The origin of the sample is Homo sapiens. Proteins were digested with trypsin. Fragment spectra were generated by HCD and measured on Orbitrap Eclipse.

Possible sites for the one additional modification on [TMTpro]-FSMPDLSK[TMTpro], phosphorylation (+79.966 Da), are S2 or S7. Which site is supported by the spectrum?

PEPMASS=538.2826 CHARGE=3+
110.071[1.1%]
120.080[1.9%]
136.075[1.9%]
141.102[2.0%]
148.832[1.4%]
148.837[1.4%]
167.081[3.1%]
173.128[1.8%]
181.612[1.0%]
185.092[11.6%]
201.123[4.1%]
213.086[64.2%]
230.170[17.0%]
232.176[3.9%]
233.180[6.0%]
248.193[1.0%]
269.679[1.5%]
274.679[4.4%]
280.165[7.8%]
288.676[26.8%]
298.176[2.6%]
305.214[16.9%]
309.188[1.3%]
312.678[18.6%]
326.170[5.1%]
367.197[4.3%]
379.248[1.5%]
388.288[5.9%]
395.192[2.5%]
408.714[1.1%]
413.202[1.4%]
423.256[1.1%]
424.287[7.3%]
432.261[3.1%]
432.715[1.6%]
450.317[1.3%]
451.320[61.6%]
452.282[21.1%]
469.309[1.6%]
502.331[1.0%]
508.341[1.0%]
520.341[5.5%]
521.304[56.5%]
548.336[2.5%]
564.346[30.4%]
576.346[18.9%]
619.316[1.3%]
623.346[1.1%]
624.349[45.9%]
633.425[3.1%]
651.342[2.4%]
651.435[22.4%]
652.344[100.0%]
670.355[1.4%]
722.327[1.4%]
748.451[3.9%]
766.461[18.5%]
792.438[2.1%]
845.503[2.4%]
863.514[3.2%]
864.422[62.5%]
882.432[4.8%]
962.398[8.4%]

Judged by y3 at 651.435, y4 at 766.461 and b5 at 962.398, the fit is to S2 and not to S7. The modification is placed on S2, which gives [TMTpro]-FS[Phospho]MPDLSK[TMTpro].

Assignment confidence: almost certain, 99%
Matched peaks: 120.08 Imm-F, 173.13 int(LS-28), 185.09 int(PD-28), 201.12 int(LS), 213.09 int(PD), 269.68 y2(2+), 305.21 tag ion, 326.17 int(PDL), 413.20 int(PDLS), 423.26 y5-18(2+), 424.29 a1, 432.26 y5(2+), 451.32 y1, 452.28 b1, 520.34 y2-18, 521.30 b2-98, 633.43 y3-18, 651.44 y3, 652.34 b3-98, 722.33 a3, 748.45 y4-18, 766.46 y4, 845.50 y5-18, 863.51 y5, 864.42 b5-98, 962.40 b5